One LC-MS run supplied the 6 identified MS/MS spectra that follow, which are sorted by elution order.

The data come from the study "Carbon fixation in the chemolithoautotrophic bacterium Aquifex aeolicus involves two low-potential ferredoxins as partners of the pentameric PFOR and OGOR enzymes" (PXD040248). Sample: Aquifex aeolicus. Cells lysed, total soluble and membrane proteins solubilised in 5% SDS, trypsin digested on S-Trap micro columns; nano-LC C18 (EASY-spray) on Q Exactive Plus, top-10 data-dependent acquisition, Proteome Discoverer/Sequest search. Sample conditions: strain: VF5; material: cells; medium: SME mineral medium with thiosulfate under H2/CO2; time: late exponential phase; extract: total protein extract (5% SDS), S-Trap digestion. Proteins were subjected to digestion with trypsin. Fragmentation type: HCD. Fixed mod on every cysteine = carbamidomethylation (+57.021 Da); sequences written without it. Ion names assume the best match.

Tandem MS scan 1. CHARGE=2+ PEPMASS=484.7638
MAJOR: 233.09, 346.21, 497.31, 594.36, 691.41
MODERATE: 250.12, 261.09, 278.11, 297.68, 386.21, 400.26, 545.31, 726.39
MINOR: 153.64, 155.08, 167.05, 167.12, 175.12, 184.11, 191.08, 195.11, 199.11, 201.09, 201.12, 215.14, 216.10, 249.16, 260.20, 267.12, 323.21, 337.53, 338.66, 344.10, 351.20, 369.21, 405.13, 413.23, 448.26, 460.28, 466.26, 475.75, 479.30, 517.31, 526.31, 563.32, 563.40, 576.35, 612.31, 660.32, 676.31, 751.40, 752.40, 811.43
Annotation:
400.26,y4
497.31,y5
249.16,y5(2+)
594.36,y6
297.68,y6(2+)
691.41,y7
346.21,y7(2+)
278.11,b2
261.09,b2-NH3
250.12,a2
475.75,p-H2O(2+)
155.08,PG internal
167.12,PP-CO internal
195.11,PP internal
351.20,PPGV internal
448.26,PPPGV internal
545.31,PPPPGV internal
Assignment: YNPPPPGVK
Chance of being right: 0.99
Lower-ranked matches: none
Monoisotopic mass: 967.5127 Da
Explained intensity: 72%
Protein: Adenylate kinase (adk, O66490)
Taxon: Aquifex aeolicus

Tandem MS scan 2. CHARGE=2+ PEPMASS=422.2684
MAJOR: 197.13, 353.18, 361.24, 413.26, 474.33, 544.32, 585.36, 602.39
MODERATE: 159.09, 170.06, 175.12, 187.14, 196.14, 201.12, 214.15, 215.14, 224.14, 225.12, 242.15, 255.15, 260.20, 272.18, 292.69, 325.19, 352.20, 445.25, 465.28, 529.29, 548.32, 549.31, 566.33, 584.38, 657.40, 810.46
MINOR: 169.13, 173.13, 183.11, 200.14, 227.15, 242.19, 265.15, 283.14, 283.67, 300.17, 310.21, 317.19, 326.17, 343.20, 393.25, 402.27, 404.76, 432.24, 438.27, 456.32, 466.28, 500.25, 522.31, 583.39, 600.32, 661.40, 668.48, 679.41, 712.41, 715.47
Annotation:
260.20,y2
361.24,y3
474.33,y4
602.39,y5
715.47,y6
242.15,b2
242.19,y2-H2O
456.32,y4-H2O
584.38,y5-H2O
585.36,y5-NH3
292.69,y5-H2O(2+)
224.14,b2-H2O
225.12,b2-NH3
352.20,b3-H2O
353.18,b3-NH3
465.28,b4-H2O
566.33,b5-H2O
679.41,b6-H2O
214.15,a2
413.26,p-H2O(2+)
187.14,LT-CO internal
197.13,LT-H2O internal
215.14,LT internal
325.19,QLT-H2O internal
343.20,QLT internal
Assignment: QIQLTIK
Chance of being right: 0.99
Lower-ranked matches: none
Monoisotopic mass: 842.5226 Da
Explained intensity: 62%
Protein: SCP2 domain-containing protein (aq_026, O66445)
Taxon: Aquifex aeolicus
Apparently also in the isolation window: WLVQAAR, 2+, precursor 422.25. Ions: y1 175.12, b2 300.17, y3 317.19, y4 445.25, y5 544.32, y6 657.40

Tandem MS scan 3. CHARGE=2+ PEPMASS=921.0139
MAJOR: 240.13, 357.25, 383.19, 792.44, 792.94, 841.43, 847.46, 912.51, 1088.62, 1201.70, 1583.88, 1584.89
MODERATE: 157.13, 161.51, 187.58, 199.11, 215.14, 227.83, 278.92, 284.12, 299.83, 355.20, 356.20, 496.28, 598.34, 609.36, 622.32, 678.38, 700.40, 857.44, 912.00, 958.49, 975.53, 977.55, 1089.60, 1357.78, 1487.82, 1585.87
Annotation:
357.25,y3
700.40,y7
847.46,y8
975.53,y9
1088.62,y10
1201.70,y11
1357.78,y13
1583.88,y15
792.44,y15(2+)
355.20,b3
958.49,y9-NH3
240.13,b2-H2O
622.32,b6-H2O
912.00,p-H2O(2+)
912.51,p-NH3(2+)
199.11,TP internal
284.12,PEG internal
383.19,PEGV internal
496.28,PEGVI internal
609.36,PEGVIL internal
792.94,y15(2+) 13C
1584.89,y15 13C
Assignment: EKPEGVILQFGGQTPLK
Chance of being right: 0.99
Lower-ranked matches: none
Monoisotopic mass: 1840.0094 Da
Explained intensity: 75%
Protein: Carbamoyl phosphate synthase large chain, C-terminal section (carB2, O67233)
Taxon: Aquifex aeolicus

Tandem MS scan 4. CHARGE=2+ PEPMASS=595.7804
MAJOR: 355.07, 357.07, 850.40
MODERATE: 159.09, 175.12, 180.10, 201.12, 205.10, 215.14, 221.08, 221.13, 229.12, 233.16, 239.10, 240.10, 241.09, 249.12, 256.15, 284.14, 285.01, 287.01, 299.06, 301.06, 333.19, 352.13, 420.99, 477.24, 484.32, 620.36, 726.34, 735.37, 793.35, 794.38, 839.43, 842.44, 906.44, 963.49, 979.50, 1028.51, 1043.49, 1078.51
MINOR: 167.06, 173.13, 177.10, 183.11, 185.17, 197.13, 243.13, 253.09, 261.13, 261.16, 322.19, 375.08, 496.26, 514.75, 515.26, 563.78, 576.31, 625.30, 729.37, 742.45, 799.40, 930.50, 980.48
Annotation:
333.19,y2
496.26,y3
625.30,y4
726.34,y5
839.43,y6
1043.49,y8
205.10,b2
352.13,b3
177.10,a2
563.78,p-CH4SO(2+)
159.09,imm W
Assignment: FGM[Oxidation]ITEYWK
Chance of being right: 0.90
Lower-ranked matches: none
Monoisotopic mass: 1189.5478 Da
Explained intensity: 14%
Protein: Cytochrome c peroxidase (cpx, O66533)
Taxon: Aquifex aeolicus
Apparently also in the isolation window: LDIDDNALFR, 2+, precursor 596.30. Ions: y1 175.12, b2 229.12, y2 322.19, y6 735.37, y7 850.40, y8 963.49, y9 1078.51

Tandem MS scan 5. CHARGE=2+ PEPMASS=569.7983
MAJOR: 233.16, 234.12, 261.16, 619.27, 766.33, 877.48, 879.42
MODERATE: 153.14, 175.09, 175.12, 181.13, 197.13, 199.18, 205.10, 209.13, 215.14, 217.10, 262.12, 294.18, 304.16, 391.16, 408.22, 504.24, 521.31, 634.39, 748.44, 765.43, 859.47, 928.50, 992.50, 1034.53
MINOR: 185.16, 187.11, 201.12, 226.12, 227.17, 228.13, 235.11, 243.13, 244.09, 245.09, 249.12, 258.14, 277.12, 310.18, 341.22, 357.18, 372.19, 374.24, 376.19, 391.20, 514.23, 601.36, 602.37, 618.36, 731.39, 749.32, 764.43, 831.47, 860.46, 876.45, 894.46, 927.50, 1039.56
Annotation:
294.18,y2
408.22,y3
521.31,y4
261.16,y4(2+)
634.39,y5
748.44,y6
877.48,y7
262.12,b2
391.16,b3
391.20,y3-NH3
859.47,y7-H2O
860.46,y7-NH3
245.09,b2-NH3
234.12,a2
341.22,NLI internal
357.18,ENL internal
Assignment: NFENLINFK
Chance of being right: 0.99
Lower-ranked matches: none
Monoisotopic mass: 1137.5819 Da
Explained intensity: 32%
Protein: Reverse gyrase 2 (rgy2, O67226)
Taxon: Aquifex aeolicus
Apparently also in the isolation window: FLLFDAEER, 2+, precursor 570.29. Ions: y1 175.12, y2 304.16, b3 374.24, y4 504.24, y5 619.27, y6 766.33, y7 879.42, y8 992.50

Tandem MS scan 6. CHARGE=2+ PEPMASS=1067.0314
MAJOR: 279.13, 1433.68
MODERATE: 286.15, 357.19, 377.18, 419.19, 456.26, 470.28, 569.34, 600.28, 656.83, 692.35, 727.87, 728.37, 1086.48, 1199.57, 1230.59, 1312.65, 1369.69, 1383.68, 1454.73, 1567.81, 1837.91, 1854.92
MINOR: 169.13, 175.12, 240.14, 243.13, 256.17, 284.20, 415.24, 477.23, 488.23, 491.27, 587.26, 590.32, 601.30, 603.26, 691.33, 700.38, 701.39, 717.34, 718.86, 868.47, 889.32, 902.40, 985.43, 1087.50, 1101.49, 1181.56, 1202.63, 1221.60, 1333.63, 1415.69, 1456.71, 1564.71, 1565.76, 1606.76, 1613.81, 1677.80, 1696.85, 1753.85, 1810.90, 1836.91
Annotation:
1221.60,y11
1433.68,y13
717.34,y13(2+)
1564.71,y14
1677.80,y15
286.15,b2
357.19,b3
456.26,b4
569.34,b5
700.38,b6
1613.81,y15-CH4SO
Assignment: VWAVLMPDGELM[Oxidation]DDIVSVK
Chance of being right: 0.90
Lower-ranked matches: none
Monoisotopic mass: 2132.0534 Da
Explained intensity: 19%
Protein: Uncharacterized protein aq_919 (aq_919, O67064)
Taxon: Aquifex aeolicus